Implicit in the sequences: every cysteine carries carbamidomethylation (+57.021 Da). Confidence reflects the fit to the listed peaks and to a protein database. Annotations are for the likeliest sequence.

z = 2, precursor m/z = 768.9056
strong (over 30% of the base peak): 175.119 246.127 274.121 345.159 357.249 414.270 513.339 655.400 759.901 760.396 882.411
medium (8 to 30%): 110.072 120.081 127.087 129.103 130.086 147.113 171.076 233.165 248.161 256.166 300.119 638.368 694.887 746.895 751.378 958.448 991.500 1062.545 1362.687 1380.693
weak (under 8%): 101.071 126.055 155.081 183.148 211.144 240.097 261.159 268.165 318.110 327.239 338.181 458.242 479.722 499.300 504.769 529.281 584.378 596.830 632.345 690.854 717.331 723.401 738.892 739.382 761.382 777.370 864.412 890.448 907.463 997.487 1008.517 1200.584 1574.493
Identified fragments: 175.119: y1, 655.400: y5, 504.769: y8 2+, 596.830: y10 2+, 632.345: y11 2+, 274.121: b2, 345.159: b3, 458.242: b4, 529.281: b5, 882.411: b8, 1362.687: b12, 638.368: y5-NH3, 890.448: y7-NH3, 991.500: y8-NH3, 1062.545: y9-NH3, 246.127: a2, 759.901: prec-H2O 2+, 760.396: prec-NH3 2+, 183.148: internal-PL-CO, 211.144: internal-PL, 256.166: internal-ALA, 110.072: imm(H)
Suggested sequence: CLALATHDNPLRR - 0.99
Modifications: only the fixed ones; Molecular formula: C64H109N23O19S; Calculated mass: 1535.7991 Da; Source protein: Sarcoplasmic/endoplasmic reticulum calcium ATPase 2 (ATP2A2, P16615); Order taken from the database: C1-L2, T6-D8, N9-R12

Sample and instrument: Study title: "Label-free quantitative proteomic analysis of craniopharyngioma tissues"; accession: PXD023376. The sample derives from Homo sapiens. Frozen tumor tissue digested with trypsin; label-free nanoLC-MS/MS on Ultimate 3000 RSLC with EASY-Spray C18 50 cm column coupled to Q Exactive Plus, data-dependent top-15 HCD acquisition. Sample details: material: tumor tissue; clinical group: papillary craniopharyngioma. Protease for the digest: trypsin. Acquisition: HCD on Q Exactive Plus.